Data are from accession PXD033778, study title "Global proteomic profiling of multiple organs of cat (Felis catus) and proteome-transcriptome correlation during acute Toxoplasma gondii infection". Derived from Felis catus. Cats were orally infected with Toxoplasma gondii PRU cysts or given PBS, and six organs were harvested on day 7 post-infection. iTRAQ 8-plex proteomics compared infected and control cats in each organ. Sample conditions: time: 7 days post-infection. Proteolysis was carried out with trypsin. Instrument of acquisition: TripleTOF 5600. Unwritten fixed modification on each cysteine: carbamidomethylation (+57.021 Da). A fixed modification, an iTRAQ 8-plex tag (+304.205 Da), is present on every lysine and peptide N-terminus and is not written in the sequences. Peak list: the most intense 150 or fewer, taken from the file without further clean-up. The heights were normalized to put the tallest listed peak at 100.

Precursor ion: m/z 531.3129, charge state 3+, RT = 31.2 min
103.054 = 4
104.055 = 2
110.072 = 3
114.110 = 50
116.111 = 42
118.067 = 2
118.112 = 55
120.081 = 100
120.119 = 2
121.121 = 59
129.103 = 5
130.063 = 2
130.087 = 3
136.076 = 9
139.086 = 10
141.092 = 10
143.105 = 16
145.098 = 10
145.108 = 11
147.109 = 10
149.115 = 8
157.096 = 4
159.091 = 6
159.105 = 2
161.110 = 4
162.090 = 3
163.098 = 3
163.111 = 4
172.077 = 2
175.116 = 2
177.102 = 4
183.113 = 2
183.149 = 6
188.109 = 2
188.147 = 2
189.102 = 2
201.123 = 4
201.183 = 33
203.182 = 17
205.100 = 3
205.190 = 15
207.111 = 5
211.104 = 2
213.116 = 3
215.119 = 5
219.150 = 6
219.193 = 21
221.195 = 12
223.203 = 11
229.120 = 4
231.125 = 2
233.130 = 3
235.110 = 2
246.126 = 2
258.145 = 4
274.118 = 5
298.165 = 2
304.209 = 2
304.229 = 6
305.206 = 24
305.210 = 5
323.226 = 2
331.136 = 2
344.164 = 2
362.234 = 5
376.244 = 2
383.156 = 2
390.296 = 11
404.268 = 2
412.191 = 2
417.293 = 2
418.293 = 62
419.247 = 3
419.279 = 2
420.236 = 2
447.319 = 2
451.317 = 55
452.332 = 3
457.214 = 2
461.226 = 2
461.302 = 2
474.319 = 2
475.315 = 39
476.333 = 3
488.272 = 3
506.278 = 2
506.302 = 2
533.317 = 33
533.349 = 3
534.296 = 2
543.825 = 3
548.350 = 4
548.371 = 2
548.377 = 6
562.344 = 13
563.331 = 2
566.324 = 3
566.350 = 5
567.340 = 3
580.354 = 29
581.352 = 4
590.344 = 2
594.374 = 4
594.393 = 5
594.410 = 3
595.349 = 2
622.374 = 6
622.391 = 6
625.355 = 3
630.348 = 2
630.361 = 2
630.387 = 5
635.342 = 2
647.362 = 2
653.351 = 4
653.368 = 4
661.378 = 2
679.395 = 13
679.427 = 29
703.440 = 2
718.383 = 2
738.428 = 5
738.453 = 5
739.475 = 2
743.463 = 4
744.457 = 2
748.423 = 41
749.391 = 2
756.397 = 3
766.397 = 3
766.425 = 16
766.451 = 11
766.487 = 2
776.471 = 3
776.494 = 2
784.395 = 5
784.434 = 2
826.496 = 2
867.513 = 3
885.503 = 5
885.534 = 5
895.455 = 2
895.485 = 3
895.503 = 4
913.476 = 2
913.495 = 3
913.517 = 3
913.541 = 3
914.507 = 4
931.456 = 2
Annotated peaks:
451.32	y1+ +K
580.35	y2+ +E
679.43	y3+ +V
826.50	y4+ +F
913.54	y5+ +S
418.29	b1+ +I
475.32	b2+ +G
622.39	b3+ +F
679.40	b4+ +G
766.45	b5+ +S
913.52	b6+ +F
562.34	y2-H2O+
563.33	y2-NH3+
748.42	b5-H2O+
895.50	b6-H2O+
390.30	a1+
447.32	a2+
594.39	a3+
305.21	cleaved tag
114.11	tag reporter
116.11	tag reporter
118.11	tag reporter
120.12	tag reporter
121.12	tag reporter
Interpretation: IGFGSFVEK
Conf.: highly likely, 90%
Also possible: LGFGSFVEK - less likely, 5%
Mass alone cannot separate the I and L versions.
Modifications: only the fixed ones; Formula: C61[13C]14H118N16[15N]2O19; Calculated mass: 1590.9231 Da; Share of listed intensity explained: 44%; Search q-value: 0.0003; Neutral mass: 1590.917 Da